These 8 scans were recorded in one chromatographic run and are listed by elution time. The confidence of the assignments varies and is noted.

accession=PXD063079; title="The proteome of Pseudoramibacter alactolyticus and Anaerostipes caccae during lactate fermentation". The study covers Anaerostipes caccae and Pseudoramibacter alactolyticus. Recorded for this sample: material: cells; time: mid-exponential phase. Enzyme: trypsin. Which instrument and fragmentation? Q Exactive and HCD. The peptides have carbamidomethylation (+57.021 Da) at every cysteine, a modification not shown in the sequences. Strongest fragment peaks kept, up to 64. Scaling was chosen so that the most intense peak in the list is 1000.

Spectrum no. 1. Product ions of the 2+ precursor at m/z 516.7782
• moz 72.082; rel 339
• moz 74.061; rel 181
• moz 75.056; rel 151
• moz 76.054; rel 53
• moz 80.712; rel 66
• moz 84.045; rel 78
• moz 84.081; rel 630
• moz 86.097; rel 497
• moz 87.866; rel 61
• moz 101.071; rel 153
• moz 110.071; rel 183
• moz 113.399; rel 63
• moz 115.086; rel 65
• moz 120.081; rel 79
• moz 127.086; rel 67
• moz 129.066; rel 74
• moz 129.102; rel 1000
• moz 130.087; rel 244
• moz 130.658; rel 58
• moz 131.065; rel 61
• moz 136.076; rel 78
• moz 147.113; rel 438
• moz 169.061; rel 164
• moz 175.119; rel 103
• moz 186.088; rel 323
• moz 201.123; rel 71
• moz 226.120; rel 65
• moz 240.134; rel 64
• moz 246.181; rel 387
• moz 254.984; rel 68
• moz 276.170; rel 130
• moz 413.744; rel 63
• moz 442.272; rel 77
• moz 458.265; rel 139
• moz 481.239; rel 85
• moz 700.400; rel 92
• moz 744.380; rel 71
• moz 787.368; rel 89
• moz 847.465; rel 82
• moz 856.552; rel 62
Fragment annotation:
ion	m/z
y1-H2O	129.10
immonium K-NH3	84.08
y1	147.11
y2	246.18
immonium V	72.08
b2	186.09
y1-NH3	130.09
b2-NH3	169.06
immonium Q	101.07
y4	458.27
y6	700.40
b7	787.37
y7	847.47
immonium F	120.08
immonium Q-NH3	84.05
Possible peptides:
1) GQFKNPDVK (prob. 0.90)
Mods: none
Chemical formula: C46H73N13O14
Calculated monoisotopic mass: 1031.5400 Da
Precursor mass error: +1.8 ppm
Share of listed intensity explained: 63%
Stretches of unproven order: G1-Q2, K4-N5, P6-D7

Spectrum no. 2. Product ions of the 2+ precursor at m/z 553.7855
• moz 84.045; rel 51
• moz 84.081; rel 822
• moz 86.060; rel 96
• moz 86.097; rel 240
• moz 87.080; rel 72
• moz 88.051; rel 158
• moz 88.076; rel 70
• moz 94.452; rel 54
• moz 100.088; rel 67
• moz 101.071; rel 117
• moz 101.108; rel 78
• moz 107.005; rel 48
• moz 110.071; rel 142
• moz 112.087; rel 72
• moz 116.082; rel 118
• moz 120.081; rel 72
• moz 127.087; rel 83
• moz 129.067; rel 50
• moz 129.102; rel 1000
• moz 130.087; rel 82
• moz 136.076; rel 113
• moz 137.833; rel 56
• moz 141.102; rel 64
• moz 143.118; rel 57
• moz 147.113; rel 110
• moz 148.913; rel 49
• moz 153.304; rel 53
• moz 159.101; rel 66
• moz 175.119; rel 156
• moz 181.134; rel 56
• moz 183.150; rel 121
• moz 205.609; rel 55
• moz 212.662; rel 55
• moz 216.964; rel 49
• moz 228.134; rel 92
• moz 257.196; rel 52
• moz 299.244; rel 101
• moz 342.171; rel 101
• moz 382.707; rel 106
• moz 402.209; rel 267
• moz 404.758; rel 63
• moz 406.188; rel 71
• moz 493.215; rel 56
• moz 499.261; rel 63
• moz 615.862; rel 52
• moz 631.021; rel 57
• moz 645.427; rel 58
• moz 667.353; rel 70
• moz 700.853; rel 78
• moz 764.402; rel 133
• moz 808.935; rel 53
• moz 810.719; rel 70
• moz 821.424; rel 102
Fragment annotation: nothing assigned
Possible peptides: unknown

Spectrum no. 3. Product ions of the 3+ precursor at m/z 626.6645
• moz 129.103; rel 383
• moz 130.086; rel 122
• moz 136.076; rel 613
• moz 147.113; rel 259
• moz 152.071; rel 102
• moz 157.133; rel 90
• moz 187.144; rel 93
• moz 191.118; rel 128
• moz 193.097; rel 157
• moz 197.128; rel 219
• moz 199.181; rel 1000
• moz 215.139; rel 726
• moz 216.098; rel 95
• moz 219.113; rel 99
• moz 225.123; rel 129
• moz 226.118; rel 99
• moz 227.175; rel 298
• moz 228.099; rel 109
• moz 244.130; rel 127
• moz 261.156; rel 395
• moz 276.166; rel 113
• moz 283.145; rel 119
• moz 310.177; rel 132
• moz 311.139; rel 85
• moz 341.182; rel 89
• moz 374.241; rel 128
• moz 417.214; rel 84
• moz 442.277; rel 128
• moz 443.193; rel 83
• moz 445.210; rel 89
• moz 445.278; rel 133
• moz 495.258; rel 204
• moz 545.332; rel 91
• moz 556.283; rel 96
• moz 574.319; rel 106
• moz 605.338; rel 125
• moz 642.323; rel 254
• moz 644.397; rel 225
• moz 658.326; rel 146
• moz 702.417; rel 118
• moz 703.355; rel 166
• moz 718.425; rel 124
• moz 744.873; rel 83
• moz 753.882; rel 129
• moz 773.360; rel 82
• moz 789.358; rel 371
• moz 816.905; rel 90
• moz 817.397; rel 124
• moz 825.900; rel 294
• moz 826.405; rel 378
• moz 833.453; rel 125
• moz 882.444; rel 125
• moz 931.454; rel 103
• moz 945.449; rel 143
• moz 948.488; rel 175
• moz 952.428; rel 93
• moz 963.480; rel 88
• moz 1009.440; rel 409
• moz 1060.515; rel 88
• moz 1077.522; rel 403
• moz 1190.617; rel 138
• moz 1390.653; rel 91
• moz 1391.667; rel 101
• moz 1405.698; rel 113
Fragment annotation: nothing assigned
Possible peptides: not identified
Part of the spectrum fits: ILGSTGGTIEDMKEAINK/3 at m/z 626.33, with y1 147.11, b2 227.18, y2 261.16, y3 374.24, y4 445.28, y5 574.32, y6 702.42, y7 833.45, y8 948.49, y9 1077.52, y13 1405.70

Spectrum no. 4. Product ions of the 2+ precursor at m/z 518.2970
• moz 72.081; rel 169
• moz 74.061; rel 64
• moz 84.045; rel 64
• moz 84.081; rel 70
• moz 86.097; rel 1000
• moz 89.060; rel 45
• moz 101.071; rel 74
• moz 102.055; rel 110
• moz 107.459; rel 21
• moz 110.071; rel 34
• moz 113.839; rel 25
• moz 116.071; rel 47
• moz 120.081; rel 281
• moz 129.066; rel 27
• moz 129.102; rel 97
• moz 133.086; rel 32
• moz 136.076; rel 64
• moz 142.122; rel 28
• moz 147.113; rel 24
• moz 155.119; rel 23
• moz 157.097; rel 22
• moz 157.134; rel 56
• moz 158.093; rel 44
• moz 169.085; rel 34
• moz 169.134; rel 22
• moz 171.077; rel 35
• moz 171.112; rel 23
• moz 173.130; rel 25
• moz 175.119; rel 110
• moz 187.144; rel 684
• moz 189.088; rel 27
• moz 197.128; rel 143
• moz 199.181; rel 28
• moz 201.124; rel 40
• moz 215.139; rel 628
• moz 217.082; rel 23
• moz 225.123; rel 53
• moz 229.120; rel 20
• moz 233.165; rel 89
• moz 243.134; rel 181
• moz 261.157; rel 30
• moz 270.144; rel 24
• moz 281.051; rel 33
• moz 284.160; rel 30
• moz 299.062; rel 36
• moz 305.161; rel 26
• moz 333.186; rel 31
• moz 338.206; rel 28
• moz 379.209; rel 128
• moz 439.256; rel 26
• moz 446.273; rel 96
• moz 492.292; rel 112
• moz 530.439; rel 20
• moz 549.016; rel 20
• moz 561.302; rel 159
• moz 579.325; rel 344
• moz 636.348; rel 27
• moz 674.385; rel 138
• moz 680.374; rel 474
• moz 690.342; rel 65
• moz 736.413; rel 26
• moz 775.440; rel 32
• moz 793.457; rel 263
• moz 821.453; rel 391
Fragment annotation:
ion	m/z
immonium L/I	86.10
a2	187.14
b2	215.14
y7	821.45
immonium F	120.08
y5	561.30
b2-H2O	197.13
y6	674.39
y1	175.12
y4	446.27
a1	74.06
y1-NH3	158.09
int(LD-CO)	201.12
y3	333.19
int(LD)	229.12
Possible peptides:
1) TIFLDLTGR (prob. 0.95)
Mods: none
Chemical formula: C47H78N12O14
Calculated monoisotopic mass: 1034.5760 Da
Precursor mass error: +3.3 ppm
Share of listed intensity explained: 54%
Stretches of unproven order: T1-I2, T7-G8
Likely also present: ELLTSLGFR/2 at m/z 518.30, with b2 243.13, y3 379.21, y4 492.29, y5 579.33, y6 680.37, y7 793.46

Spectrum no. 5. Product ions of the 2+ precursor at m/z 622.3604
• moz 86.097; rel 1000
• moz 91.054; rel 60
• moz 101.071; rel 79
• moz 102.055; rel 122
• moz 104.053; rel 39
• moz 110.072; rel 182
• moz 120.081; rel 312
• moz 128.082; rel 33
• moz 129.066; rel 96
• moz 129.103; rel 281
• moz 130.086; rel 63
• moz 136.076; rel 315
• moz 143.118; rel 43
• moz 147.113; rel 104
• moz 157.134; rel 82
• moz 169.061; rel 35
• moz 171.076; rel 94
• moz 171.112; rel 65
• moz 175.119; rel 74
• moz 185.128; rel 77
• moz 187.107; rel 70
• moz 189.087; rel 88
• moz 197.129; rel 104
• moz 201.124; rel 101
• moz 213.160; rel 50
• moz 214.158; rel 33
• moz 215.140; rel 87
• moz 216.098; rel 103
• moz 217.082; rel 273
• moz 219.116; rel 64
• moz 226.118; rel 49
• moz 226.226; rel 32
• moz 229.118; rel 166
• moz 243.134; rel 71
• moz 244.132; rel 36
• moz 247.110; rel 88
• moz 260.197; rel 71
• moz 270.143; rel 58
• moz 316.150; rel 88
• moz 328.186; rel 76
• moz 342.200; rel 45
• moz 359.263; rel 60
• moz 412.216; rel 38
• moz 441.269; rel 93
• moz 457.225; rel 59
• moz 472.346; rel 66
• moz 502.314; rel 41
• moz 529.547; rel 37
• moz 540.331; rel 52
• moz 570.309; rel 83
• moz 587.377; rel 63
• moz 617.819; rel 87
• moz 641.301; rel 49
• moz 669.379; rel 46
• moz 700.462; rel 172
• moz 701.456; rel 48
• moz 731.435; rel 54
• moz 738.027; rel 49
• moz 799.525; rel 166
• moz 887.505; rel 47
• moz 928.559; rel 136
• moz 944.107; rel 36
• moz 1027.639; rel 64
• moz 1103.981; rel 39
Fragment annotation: nothing assigned
Possible peptides: no confident match

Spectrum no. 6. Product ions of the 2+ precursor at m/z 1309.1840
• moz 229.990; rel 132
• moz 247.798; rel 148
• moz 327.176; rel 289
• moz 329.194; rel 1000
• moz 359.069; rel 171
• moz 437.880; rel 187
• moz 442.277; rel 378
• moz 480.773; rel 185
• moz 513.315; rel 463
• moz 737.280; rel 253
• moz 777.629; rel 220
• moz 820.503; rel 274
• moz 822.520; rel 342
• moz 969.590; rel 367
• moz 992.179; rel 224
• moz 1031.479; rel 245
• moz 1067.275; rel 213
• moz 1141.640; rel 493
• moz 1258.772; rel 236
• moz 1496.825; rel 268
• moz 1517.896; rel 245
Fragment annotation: nothing assigned
Possible peptides: none found

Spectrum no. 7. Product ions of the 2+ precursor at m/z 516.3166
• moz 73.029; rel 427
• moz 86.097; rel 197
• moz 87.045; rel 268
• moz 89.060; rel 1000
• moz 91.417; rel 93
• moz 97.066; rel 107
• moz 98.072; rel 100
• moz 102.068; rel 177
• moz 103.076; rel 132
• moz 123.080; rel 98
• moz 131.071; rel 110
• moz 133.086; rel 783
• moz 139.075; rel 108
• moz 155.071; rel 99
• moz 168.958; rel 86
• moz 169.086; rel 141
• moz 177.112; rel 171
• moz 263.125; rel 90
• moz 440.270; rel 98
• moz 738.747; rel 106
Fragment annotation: nothing assigned
Possible peptides: no reliable match

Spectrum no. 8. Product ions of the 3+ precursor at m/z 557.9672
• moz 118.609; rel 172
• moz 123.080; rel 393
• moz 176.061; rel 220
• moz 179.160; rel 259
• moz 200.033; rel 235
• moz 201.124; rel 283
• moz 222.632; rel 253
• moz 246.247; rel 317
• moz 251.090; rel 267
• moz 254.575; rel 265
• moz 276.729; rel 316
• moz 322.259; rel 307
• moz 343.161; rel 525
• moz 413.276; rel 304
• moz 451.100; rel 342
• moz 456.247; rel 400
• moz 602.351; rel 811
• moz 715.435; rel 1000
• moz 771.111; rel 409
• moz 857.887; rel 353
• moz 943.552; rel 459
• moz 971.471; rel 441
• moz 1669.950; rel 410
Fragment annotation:
ion	m/z
y6	715.44
y5	602.35
b3	343.16
y8	943.55
int(DILN)	456.25
Possible peptides:
1) VNEDSIADILNDLLK (prob. 0.90)
Mods: none
Chemical formula: C72H122N18O27
Calculated monoisotopic mass: 1670.8727 Da
Precursor mass error: +4.2 ppm
Share of listed intensity explained: 37%
Stretches of unproven order: V1-E3, D4-A7, D8-I9, N11-K15